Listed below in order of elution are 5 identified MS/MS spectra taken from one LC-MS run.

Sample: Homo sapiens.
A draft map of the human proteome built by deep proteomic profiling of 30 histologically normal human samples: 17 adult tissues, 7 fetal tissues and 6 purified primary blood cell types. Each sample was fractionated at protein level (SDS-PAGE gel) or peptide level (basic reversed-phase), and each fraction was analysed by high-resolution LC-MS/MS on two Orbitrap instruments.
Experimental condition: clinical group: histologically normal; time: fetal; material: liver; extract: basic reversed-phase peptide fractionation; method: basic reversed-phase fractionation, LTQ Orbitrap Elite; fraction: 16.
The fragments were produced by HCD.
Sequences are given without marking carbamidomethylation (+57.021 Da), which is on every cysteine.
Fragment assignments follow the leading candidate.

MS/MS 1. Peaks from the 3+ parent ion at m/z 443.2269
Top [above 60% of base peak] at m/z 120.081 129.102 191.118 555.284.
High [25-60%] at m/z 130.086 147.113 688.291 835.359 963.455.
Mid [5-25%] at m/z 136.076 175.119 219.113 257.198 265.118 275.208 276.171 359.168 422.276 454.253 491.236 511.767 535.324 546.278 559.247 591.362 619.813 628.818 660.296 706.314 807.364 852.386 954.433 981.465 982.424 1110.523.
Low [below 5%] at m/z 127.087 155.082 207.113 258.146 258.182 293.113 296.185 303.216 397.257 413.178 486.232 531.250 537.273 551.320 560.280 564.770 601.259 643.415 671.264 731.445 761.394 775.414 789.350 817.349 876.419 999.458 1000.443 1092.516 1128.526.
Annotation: y1 +K = 147.113; y2 +K = 275.208; y3 +F = 422.276; y4 +E = 551.320; y7^2+ +RAE = 454.253; y8^2+ +D = 511.767; y9^2+ +S = 555.284; y10^2+ +F = 628.818; b2 +AF = 219.113; y1-H2O = 129.102; y1-NH3 = 130.086; y2-H2O = 257.198; y2-NH3 = 258.182; y9-H2O^2+ = 546.278; y10-H2O^2+ = 619.813; a2 = 191.118; internal FK = 276.171; internal SDR = 359.168; internal RAEE = 486.232; imm(F) = 120.081
Likeliest peptide: AFSDRAEEFKK
How sure: near certain
Monoisotopic mass: 1326.6568 Da

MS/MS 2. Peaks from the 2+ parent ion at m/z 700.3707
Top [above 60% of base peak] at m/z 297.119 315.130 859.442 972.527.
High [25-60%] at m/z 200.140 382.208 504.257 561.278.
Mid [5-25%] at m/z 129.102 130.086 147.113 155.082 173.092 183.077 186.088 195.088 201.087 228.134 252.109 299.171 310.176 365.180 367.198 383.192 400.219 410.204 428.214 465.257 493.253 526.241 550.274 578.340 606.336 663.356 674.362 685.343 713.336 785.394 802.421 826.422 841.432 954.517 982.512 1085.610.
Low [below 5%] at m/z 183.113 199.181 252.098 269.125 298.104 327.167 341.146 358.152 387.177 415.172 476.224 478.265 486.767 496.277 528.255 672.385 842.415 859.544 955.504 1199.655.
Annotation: y1 +K = 147.113; y2 +Y = 310.176; y3 +G = 367.198; y4 +H = 504.257; y5 +G = 561.278; y6 +I = 674.362; y7 +Q = 802.421; y8 +G = 859.442; y9 +L = 972.527; y9^2+ = 486.767; y10 +I = 1085.610; y11 +N = 1199.655; b2 +EA = 201.087; b3 +N = 315.130; b4 +I = 428.214; y1-H2O = 129.102; y1-NH3 = 130.086; y7-NH3 = 785.394; y8-NH3 = 842.415; y9-NH3 = 955.504; b2-H2O = 183.077; b3-H2O = 297.119; b3-NH3 = 298.104; b4-H2O = 410.204; a2 = 173.092; a4 = 400.219; internal AN = 186.088; internal GH = 195.088; internal NI-CO = 200.140; internal NI = 228.134; internal GHG = 252.109; internal ANI = 299.171; internal HGY = 358.152; internal GHGY = 415.172
Likeliest peptide: EANILGQIGHGYK
How sure: near certain
Monoisotopic mass: 1398.7256 Da

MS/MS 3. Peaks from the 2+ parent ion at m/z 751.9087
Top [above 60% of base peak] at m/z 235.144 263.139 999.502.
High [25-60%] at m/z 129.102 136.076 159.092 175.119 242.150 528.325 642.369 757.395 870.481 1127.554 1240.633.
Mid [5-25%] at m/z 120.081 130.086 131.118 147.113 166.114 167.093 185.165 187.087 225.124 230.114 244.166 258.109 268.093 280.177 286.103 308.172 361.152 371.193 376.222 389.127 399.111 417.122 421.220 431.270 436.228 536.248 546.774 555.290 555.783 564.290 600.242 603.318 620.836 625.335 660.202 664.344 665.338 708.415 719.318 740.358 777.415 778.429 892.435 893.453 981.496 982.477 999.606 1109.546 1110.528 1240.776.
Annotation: y1 +R = 175.119; y4 +GAK = 431.270; y5 +P = 528.325; y6 +N = 642.369; y7 +D = 757.395; y8 +L = 870.481; y10^2+ +QE = 564.290; y11^2+ +L = 620.836; b2 +YV = 263.139; b3 +L = 376.222; y10-H2O^2+ = 555.290; y10-NH3^2+ = 555.783; a2 = 235.144; internal QE-CO = 230.114; internal LQ = 242.150; internal QE = 258.109; internal LQE = 371.193; imm(Y) = 136.076
Likeliest peptide: YVLQELDNPGAKR
How sure: very likely
Monoisotopic mass: 1501.7889 Da

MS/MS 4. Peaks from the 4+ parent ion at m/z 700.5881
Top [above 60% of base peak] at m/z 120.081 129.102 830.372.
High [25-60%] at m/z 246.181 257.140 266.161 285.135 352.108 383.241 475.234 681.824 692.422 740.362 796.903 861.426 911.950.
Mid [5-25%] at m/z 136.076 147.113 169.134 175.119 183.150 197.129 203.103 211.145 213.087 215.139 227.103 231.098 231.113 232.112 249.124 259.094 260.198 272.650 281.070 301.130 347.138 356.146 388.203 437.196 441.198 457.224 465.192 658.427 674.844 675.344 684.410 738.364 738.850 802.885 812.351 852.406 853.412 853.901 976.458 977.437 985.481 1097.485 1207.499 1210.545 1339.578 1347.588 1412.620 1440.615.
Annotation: y2 +KV = 246.181; y3 +H = 383.241; y10^2+ = 674.844; y11^2+ +M = 740.362; y12^2+ +I = 796.903; y13^2+ +E = 861.426; y14^2+ +T = 911.950; y15^2+ +F = 985.481; b3 +KCV = 388.203; b4 +S = 475.234; b7 +PEE = 830.372; b8 +F = 977.437; b4-H2O = 457.224; internal TE-CO = 203.103; internal TE-H2O = 213.087; internal PE = 227.103; internal TE = 231.098; internal FT-H2O = 231.113; internal FT = 249.124; internal EE = 259.094; internal HK = 266.161; internal YH = 301.130; internal CVS = 347.138; internal PEE = 356.146; imm(F) = 120.081; imm(Y) = 136.076; y10^2+ isotope = 675.344
Likeliest peptide: KCVSPEEFTEIMNQREQFYHKV
How sure: very likely
Monoisotopic mass: 2798.3156 Da

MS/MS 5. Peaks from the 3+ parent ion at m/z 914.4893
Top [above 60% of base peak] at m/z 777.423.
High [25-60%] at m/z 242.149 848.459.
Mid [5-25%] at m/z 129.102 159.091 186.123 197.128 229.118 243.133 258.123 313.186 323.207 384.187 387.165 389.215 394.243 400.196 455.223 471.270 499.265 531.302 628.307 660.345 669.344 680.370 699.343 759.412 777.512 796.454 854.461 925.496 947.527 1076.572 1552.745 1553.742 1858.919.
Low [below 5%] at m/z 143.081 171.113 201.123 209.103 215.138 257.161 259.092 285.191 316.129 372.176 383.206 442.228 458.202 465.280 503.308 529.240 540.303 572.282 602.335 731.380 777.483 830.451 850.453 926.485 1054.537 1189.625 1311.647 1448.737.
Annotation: y3 +HEV = 384.187; y4 +A = 455.223; y6 +PK = 680.370; y7 +P = 777.423; y7^2+ = 389.215; y8 +A = 848.459; y9 +V = 947.527; y10 +E = 1076.572; b2 +AA = 143.081; b3 +V = 242.149; b4 +A = 313.186; b5 +W = 499.265; b6 +E = 628.307; b7 +A = 699.343; y2-H2O = 229.118; y7-H2O = 759.412; y8-H2O = 830.451; a4 = 285.191; a5 = 471.270; internal AV = 171.113; internal GK = 186.123; internal LS = 201.123; internal AH = 209.103; internal IE-CO = 215.138; internal IE = 243.133; internal AGK = 257.161; internal AW = 258.123; internal EE = 259.092; internal WE = 316.129; internal PPK = 323.207; internal IEE = 372.176; internal AWE = 387.165; internal APPK = 394.243; internal AWEA = 458.202; internal PPKAH = 531.302; internal PLSIE = 540.303; internal PPKAHE = 660.345; internal PLSIEE = 669.344; imm(W) = 159.091
Likeliest peptide: AAVAWEAGKPLSIEEIEVAPPKAHEV
How sure: near certain
Monoisotopic mass: 2740.4436 Da